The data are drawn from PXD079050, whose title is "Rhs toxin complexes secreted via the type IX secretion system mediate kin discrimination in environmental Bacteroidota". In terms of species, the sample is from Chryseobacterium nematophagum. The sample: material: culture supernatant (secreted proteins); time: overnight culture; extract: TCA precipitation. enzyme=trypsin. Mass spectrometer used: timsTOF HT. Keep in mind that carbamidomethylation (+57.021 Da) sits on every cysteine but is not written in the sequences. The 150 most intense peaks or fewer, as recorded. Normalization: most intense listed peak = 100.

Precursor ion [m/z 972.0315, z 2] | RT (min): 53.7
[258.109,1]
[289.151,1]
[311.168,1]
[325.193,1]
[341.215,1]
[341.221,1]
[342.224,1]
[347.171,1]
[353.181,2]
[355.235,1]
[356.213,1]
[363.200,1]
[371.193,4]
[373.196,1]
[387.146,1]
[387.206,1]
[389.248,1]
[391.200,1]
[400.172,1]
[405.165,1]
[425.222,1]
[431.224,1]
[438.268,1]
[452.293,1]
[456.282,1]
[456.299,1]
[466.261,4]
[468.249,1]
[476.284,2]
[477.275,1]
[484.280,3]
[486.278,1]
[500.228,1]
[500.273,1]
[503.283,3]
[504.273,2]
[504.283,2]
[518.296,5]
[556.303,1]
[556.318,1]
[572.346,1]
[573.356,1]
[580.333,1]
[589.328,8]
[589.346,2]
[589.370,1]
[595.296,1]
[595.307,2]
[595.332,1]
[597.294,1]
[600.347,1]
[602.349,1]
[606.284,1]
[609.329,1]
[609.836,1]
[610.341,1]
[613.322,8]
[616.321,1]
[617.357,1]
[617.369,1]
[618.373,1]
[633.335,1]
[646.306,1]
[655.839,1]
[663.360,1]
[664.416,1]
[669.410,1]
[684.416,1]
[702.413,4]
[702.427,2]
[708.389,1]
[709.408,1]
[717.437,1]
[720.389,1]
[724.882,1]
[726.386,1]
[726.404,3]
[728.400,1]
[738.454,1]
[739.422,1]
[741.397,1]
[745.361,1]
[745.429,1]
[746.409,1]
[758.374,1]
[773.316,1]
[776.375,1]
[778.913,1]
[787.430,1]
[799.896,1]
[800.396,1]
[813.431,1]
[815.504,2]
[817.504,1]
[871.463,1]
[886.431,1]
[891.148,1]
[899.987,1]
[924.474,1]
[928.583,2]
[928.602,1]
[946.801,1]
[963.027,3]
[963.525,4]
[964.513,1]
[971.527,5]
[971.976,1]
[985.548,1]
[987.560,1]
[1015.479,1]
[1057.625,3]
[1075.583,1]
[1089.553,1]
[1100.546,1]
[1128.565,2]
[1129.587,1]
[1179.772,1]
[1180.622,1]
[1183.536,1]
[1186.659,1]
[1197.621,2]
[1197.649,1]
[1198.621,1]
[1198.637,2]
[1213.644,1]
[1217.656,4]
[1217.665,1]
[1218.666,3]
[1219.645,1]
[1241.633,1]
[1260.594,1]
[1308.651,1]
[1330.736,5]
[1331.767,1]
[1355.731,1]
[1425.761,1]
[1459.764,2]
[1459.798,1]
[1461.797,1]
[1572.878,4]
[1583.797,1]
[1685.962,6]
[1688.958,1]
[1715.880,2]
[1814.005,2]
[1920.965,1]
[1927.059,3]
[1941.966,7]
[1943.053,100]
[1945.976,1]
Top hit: EQLLEICELILAENKK
Posterior probability: 0.99
Modifications: only the fixed ones
Calculated mass: 1942.0445 Da
Mass error: +2.0 ppm
Matched intensity: 64%
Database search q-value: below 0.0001
Source protein: Aminotransferase class I/II-fold pyridoxal phosphate-dependent enzyme (D1632_11650, A0A3M7L6C9)
Position in protein: 184-199
Protein's organism: Chryseobacterium nematophagum
Neutral mass: 1942.048 Da
Order not fixed by the main ion series: N14-K16
Explained peaks: b2+ 258.11 | b3-H2O+ 353.18 | int. QLL 355.24 | b3+ 371.19 | y3+ 389.25 | y8-NH3++ 456.28 | b4-H2O+ 466.26 | b4+ 484.28 | y4+ 518.30 | y5+ 589.33 | b5-H2O+ 595.31 | y10++ 609.33 | y10++ iso1 609.84 | b5+ 613.32 | y6-H2O+ 684.42 | y6+ 702.41 | b6-H2O+ 708.39 | b6+ 726.40 | y7+ 815.50 | b7+ 886.43 | y8+ 928.58 | precursor-H2O++ 963.03 | precursor-NH3++ 963.53 | b8+ 1015.48 | y9+ 1057.63 | b9+ 1128.57 | a10+ 1213.64 | y10+ 1217.66 | y10+ iso1 1218.67 | b10+ 1241.63 | y11+ 1330.74 | b12+ 1425.76 | y12+ 1459.76 | y13+ 1572.88 | y14+ 1685.96 | y15+ 1814.01 | precursor+ 1943.05